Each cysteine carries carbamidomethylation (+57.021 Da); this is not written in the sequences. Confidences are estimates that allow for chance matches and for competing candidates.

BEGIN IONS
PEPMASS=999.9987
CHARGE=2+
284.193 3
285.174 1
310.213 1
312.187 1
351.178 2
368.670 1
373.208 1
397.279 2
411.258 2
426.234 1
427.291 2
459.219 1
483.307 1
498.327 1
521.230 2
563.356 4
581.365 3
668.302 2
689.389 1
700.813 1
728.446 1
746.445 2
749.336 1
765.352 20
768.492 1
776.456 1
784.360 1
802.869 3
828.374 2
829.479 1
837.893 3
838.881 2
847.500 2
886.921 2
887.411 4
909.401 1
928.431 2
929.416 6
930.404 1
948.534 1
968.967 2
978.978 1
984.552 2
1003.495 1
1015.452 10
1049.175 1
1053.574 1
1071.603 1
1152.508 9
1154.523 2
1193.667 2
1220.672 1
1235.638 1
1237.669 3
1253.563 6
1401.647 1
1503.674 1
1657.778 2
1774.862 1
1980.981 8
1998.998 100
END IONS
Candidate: LLVATTFTHSYPFCWR
Confidence in the match: 99%
Competing matches: -
Modified residues: only the fixed ones | Calculated mass: 1997.9822 Da | Matched intensity: 70% | Bonds covered: 11 of 15 | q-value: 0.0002 | Source protein: Isoleucine--tRNA ligase, cytoplasmic (IARS1, P41252) | Residues: 387-402
Interpreted peaks: 521.23: y3 +CWR | 668.30: y4 +F | 765.35: y5 +P | 928.43: y6 +Y | 1015.45: y7 +S | 1152.51: y8 +H | 1253.56: y9 +T | 700.81: y10^2 +F | 886.92: y14^2 | 397.28: b4 | 498.33: b5 +T | 746.45: b7 +TF | 847.50: b8 +T | 984.55: b9 +H | 1071.60: b10 +S | 828.37: y13-H2O^2 | 581.37: b6-H2O | 728.45: b7-H2O | 829.48: b8-H2O | 1053.57: b10-H2O | 1999.00: prec | 373.21: int. VATT

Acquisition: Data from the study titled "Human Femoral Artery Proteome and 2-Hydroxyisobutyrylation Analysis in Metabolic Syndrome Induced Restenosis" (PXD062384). Taxonomy: Homo sapiens. The proteins underwent trypsin digestion. The instrument used was timsTOF Pro. Fragment peaks have been charge-reduced to 1+ wherever their charge could be determined.